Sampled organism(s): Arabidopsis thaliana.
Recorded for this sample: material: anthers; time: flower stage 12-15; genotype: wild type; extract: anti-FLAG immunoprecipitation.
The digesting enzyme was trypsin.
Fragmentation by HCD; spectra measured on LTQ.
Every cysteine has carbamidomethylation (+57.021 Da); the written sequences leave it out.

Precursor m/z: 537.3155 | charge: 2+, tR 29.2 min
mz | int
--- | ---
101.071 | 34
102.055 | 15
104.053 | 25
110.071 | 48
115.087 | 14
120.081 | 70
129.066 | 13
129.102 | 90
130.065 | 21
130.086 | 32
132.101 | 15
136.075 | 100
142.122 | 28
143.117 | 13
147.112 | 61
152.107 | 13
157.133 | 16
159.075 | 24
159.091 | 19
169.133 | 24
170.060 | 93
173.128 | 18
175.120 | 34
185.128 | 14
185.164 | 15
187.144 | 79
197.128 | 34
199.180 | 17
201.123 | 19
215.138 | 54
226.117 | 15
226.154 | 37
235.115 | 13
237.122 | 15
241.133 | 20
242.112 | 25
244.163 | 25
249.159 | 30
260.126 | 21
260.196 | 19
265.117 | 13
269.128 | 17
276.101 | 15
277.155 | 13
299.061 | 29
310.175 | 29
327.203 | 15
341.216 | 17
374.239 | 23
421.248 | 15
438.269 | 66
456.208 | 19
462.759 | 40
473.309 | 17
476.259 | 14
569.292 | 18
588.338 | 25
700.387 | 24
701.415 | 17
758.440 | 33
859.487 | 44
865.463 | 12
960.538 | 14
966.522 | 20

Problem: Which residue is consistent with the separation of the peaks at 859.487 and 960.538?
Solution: Gap: 101.051 | Match: threonine (T) | Residue mass: 101.048

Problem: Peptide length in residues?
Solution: 10 residues.

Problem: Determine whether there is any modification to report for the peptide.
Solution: No, there is none to report.

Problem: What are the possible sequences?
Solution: LTTGIDVNIK 0.99

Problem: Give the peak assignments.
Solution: 147.112 = y1; 260.196 = y2; 374.239 = y3; 473.309 = y4; 588.338 = y5; 701.415 = y6; 758.440 = y7; 859.487 = y8; 960.538 = y9; 215.138 = b2; 700.387 = b7; 129.102 = y1-H2O; 130.086 = y1-NH3; 197.128 = b2-H2O; 187.144 = a2; 327.203 = VNI internal